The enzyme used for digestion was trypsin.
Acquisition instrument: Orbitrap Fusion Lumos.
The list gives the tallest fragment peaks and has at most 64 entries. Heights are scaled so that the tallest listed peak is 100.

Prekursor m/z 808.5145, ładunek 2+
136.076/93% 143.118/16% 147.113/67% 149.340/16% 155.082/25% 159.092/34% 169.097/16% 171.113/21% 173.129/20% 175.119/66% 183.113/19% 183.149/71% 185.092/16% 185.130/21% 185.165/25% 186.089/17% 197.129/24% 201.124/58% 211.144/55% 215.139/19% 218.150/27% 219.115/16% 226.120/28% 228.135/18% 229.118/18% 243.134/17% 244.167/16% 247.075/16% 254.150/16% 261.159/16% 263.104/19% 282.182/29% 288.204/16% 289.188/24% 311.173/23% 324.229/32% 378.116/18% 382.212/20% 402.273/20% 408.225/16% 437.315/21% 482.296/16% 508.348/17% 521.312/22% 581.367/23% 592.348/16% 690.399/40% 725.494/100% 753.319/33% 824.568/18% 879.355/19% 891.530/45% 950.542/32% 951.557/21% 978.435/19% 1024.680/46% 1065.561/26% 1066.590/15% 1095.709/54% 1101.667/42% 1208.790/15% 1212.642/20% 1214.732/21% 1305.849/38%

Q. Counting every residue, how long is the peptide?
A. Residues: 16.

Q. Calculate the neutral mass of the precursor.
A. From (m/z − 1.00728) × 2 we get 1615.014 Da.

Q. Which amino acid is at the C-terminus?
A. Lysine [K].

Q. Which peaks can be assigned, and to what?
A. 147.113 y1 | 218.150 y2 | 289.188 y3 | 402.273 y4 | 725.494 y7 | 824.568 y8 | 1024.680 y10 | 1095.709 y11 | 1208.790 y12 | 1305.849 y13 | 311.173 b3 | 408.225 b4 | 521.312 b5 | 592.348 b6 | 891.530 b9 | 1101.667 b11 | 201.124 y2-17 | 155.082 a2 | 282.182 internal PLA | 324.229 internal PLI | 437.315 internal PLIL | 482.296 internal PLASL | 508.348 internal PLILA | 581.367 internal PLASLV

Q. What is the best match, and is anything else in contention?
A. [-17.0265]-QAKPLASLVPLILAAK
Confidence: 99%
Close rivals: none close